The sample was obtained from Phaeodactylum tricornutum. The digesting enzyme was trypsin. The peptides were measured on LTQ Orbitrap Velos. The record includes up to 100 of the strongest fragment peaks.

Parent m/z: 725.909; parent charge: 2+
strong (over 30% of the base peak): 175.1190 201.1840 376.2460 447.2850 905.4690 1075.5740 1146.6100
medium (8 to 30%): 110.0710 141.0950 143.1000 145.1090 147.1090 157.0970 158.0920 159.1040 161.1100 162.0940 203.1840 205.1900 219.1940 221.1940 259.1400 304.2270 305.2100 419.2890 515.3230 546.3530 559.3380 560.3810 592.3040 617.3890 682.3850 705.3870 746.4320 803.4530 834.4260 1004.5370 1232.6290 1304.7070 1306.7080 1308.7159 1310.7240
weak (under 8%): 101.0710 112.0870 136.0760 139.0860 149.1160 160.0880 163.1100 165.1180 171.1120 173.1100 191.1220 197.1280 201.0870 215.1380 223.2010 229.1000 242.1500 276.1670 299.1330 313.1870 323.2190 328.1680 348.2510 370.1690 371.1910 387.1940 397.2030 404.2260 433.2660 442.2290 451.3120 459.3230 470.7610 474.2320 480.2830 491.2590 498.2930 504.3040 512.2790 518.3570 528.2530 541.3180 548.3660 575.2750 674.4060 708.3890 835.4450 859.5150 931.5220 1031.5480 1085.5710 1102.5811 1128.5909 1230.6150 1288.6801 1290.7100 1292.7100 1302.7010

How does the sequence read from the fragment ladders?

The neutral mass calculated from the precursor m/z 725.909 and charge 2+ is 1449.803 Da.

Series: y; read from: C-terminus; start: water plus a proton (19.018):
y1 175.1190: +156.1012 = R
y2 276.1670: +101.0480 = T
y3 404.2260: +128.0590 = Q
y4 491.2590: +87.0330 = S
y5 592.3040: +101.0450 = T
y6 705.3870: +113.0830 = L/I
y7 834.4260: +129.0390 = E
y8 905.4690: +71.0430 = A
y9 1004.5370: +99.0680 = V
y10 1075.5740: +71.0370 = A
Final y -> MH+: 375.24 = A with the terminal +304.21

b series, N-terminal residue first, counted from a proton (1.007):
b1 376.2460: +375.2387 = A with the terminal +304.21
b2 447.2850: +71.0390 = A
b3 546.3530: +99.0680 = V
b4 617.3890: +71.0360 = A
b5 746.4320: +129.0430 = E
b6 859.5150: +113.0830 = L/I

Sequence matched: (+304.21)-AAVAELTSQTR (theoretical mass 1449.809 Da). Telling L from I takes more than these masses.

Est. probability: 0.99
Labelled peaks:
| m/z | ion |
|---|---|
| 175.1190 | y1 |
| 276.1670 | y2 |
| 404.2260 | y3 |
| 491.2590 | y4 |
| 592.3040 | y5 |
| 705.3870 | y6 |
| 834.4260 | y7 |
| 905.4690 | y8 |
| 1004.5370 | y9 |
| 1075.5740 | y10 |
| 376.2460 | b1 |
| 447.2850 | b2 |
| 546.3530 | b3 |
| 617.3890 | b4 |
| 746.4320 | b5 |
| 859.5150 | b6 |
| 158.0920 | y1-NH3 |
| 259.1400 | y2-NH3 |
| 387.1940 | y3-NH3 |
| 474.2320 | y4-NH3 |
| 575.2750 | y5-NH3 |
| 348.2510 | a1 |
| 419.2890 | a2 |
| 518.3570 | a3 |
| 242.1500 | internal-AVA |
| 371.1910 | internal-AVAE |
| 101.0710 | immonium Q |
| 112.0870 | immonium R-NH3 |
| 305.2100 | intact tag |